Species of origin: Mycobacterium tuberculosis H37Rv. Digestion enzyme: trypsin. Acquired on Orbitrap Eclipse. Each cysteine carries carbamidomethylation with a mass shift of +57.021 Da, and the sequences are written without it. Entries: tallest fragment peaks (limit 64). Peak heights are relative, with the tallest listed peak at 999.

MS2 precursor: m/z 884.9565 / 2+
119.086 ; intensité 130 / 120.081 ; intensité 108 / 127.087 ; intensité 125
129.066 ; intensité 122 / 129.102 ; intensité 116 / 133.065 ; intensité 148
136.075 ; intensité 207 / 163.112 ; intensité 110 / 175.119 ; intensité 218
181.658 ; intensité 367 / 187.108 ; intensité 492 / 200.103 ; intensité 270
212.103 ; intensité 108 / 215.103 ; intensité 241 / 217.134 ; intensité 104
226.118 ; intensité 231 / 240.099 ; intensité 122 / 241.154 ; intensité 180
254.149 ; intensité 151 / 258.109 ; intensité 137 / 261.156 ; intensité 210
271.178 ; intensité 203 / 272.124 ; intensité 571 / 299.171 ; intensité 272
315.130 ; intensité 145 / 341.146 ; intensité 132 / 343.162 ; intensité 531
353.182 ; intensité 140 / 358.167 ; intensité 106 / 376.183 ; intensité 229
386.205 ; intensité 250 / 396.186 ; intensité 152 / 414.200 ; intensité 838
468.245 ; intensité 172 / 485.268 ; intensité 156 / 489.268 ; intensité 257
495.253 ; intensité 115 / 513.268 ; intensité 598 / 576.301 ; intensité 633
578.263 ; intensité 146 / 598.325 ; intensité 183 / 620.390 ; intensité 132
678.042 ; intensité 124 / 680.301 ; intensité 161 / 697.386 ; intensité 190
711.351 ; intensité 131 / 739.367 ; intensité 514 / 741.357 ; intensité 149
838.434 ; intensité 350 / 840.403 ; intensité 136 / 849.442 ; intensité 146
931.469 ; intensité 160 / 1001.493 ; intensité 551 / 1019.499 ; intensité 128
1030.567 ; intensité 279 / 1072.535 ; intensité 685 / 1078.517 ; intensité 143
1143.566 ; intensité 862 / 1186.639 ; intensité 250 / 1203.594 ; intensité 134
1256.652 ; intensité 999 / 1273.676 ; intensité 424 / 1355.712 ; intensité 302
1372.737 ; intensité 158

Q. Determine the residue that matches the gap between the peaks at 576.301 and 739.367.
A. The spacing comes out at 163.066. That corresponds to tyrosine (Y), residue mass 163.063.

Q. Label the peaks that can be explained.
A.
261.156 y2+
376.183 y3+
489.268 y4+
576.301 y5+
739.367 y6+
838.434 y7+
1001.493 y8+
1072.535 y9+
1143.566 y10+
1256.652 y11+
1355.712 y12+
215.103 b2+
272.124 b3+
343.162 b4+
414.200 b5+
513.268 b6+
697.386 b8+
1030.567 b11+
129.102 y1-H2O+
396.186 b5-H2O+
495.253 b6-H2O+
187.108 a2+
386.205 a5+
129.066 internal GA
200.103 internal GAA
299.171 internal VGAA
136.075 immonium Y

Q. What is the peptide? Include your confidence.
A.
1) DVGAAVLAAYVYSLDNK (confidence 0.99)